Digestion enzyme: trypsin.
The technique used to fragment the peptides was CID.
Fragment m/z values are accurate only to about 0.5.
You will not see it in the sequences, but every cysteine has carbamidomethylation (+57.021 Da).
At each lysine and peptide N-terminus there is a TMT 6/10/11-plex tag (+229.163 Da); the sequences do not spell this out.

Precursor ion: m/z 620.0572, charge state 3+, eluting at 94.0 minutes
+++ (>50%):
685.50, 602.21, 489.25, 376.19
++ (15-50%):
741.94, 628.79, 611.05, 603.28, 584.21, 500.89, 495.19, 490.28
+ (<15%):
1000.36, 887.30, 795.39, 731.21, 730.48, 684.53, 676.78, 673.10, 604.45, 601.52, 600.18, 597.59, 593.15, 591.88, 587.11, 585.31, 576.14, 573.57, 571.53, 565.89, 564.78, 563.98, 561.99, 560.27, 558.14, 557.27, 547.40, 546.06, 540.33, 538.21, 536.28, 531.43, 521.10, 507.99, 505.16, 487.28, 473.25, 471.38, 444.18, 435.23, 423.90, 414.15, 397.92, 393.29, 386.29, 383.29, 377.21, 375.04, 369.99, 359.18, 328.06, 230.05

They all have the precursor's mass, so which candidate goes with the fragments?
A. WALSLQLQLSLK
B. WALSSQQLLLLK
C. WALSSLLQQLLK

Option C, WALSSLLQQLLK.

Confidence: 99%
Explained peaks: [(376.19, "y1"), (489.25, "y2"), (602.21, "y3"), (730.48, "y4"), (487.28, "b2"), (600.18, "b3"), (887.30, "b6"), (444.18, "b6^2"), (1000.36, "b7"), (500.89, "b7^2"), (628.79, "b9^2"), (685.50, "b10^2"), (741.94, "b11^2"), (584.21, "y3-18"), (435.23, "b6-18^2"), (377.21, "y1 M+1"), (490.28, "y2 M+1"), (603.28, "y3 M+1")]